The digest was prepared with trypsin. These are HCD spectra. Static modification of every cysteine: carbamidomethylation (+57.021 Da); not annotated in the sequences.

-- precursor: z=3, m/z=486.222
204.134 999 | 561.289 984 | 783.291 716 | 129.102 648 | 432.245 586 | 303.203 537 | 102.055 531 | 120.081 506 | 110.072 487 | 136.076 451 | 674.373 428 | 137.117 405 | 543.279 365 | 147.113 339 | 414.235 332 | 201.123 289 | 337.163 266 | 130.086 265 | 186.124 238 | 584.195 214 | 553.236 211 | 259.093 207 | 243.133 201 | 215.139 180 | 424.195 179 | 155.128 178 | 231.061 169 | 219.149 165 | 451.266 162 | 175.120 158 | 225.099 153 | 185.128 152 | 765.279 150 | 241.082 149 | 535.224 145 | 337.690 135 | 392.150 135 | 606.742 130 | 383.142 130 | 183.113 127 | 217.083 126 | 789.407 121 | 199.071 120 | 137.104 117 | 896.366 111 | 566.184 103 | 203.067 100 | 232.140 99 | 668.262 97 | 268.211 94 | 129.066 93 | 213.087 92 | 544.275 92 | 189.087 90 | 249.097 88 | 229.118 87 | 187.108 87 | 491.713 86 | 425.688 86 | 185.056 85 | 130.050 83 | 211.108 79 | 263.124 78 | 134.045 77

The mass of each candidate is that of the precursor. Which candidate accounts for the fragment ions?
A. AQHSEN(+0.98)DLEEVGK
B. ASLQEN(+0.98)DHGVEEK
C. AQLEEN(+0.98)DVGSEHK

Option A. The b and y ions that match come to 14 for A, 3 for B and 1 for C.

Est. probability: 99%
Ions assigned:
ion	m/z
imm E	102.06
imm H	110.07
y1-H2O	129.10
y1-NH3	130.09
y1	147.11
y2-H2O	186.12
y2-NH3	187.11
internal SE-CO	189.09
internal SE-H2O	199.07
internal DL-CO	201.12
internal N(+0.98)D-CO	203.07
y2	204.13
internal LE-CO	215.14
internal SE	217.08
internal HS	225.10
internal DL	229.12
internal N(+0.98)D	231.06
internal EE-H2O	241.08
internal LE	243.13
internal EE	259.09
y3	303.20
b3	337.16
y6^2	337.69
b7-H2O^2	383.14
b7^2	392.15
y4-H2O	414.24
b4	424.20
y4	432.25
b5-H2O	535.22
y5-H2O	543.28
b5	553.24
y5	561.29
b6	668.26
y6	674.37
b7-H2O	765.28
b7	783.29
y7	789.41